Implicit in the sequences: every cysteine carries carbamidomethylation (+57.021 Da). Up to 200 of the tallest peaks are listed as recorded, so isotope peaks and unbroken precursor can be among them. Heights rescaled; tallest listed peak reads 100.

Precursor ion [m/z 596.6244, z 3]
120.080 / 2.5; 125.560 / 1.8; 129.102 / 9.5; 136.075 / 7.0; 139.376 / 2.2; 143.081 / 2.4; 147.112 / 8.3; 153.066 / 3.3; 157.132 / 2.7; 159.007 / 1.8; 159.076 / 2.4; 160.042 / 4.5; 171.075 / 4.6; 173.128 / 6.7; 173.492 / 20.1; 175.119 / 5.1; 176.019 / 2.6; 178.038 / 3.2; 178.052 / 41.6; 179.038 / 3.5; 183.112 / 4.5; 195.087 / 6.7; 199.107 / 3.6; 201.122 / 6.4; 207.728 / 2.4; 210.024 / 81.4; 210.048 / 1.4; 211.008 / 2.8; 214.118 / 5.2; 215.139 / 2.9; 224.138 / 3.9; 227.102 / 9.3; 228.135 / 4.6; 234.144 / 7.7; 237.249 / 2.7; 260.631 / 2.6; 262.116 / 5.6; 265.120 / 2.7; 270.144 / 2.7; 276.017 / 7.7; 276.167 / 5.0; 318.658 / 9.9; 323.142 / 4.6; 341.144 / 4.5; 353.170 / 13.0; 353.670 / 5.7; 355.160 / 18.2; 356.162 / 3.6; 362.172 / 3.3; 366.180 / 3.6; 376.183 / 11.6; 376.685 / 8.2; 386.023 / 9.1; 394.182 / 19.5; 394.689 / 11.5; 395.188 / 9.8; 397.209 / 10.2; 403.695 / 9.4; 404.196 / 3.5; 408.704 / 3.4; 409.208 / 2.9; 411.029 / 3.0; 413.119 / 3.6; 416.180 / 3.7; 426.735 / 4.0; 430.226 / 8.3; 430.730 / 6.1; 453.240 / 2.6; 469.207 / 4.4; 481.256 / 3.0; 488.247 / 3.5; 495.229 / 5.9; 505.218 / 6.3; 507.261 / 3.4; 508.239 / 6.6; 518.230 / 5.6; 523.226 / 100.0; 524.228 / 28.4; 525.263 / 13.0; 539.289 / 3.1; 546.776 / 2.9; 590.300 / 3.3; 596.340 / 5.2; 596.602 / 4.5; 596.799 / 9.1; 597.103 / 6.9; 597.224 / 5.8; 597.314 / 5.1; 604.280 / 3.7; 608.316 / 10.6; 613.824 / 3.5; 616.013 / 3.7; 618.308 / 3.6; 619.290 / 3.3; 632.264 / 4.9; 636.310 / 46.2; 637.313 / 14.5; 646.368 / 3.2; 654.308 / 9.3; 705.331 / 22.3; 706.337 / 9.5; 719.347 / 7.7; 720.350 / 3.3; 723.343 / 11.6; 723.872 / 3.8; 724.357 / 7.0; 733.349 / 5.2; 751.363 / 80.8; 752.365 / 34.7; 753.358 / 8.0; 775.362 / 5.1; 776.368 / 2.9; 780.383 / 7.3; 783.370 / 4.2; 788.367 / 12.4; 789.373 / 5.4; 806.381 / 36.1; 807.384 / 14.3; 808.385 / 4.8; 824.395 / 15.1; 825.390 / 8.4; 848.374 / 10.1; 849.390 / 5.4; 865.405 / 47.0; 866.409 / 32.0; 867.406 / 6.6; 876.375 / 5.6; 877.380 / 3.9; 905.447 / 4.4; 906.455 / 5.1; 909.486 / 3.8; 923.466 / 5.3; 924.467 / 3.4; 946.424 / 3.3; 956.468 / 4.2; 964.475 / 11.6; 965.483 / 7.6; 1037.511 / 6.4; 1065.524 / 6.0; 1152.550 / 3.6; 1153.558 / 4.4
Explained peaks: y1 at 147.112, y2 at 234.144, y3 at 397.209, y3++ at 199.107, y4 at 525.263, y5 at 654.308, y6 at 751.363, y6++ at 376.183, y7 at 865.405, y8 at 964.475, y9 at 1065.524, y10 at 1152.550, y13++ at 733.349, b2 at 195.087, b4 at 323.142, b5 at 394.182, b6 at 523.226, b6++ at 262.116, b7 at 636.310, b7++ at 318.658, b8 at 723.343, b8++ at 362.172, b9 at 824.395, b10 at 923.466, b11 at 1037.511, y1-H2O at 129.102, y4-H2O at 507.261, y4-NH3 at 508.239, y7-NH3 at 848.374, y13-H2O++ at 724.357, y14-NH3++ at 753.358, b6-H2O at 505.218, b7-H2O at 618.308, b8-H2O at 705.331, b8-H2O++ at 353.170, b9-H2O at 806.381, b9-H2O++ at 403.695, b10-H2O at 905.447, a6 at 495.229, a7 at 608.316, internal-IS-CO at 173.128, internal-IS-H2O at 183.112, internal-IS at 201.122, internal-VN at 214.118, internal-PE at 227.102, internal-NPE at 341.144, internal-PEQ at 355.160, internal-NPEQ at 469.207, immonium Y at 136.075, b8-H2O++ isotope at 353.670, internal-PEQ isotope at 356.162, y6++ isotope at 376.685, b5 isotope at 395.188, b9-H2O++ isotope at 404.196, b6 isotope at 524.228, b7 isotope at 637.313, b8-H2O isotope at 706.337, y6 isotope at 752.365, b9-H2O isotope at 807.384, b9-H2O 2nd isotope at 808.385, y7 isotope at 866.409, y7 2nd isotope at 867.406, b10-H2O isotope at 906.455, b10 isotope at 924.467, y8 isotope at 965.483, y10 isotope at 1153.558
Top candidate: HGAGAEISTVNPEQYSK
Assignment confidence: 99%
Error: +1.6 ppm | Bond coverage: 14 of 16 | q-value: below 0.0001 | Neutral mass: 1786.851 Da

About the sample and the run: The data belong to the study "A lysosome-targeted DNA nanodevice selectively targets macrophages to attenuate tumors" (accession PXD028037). Sampled organism(s): Mus musculus. The digestion used trypsin. Run on Orbitrap Fusion Lumos, fragmented with HCD.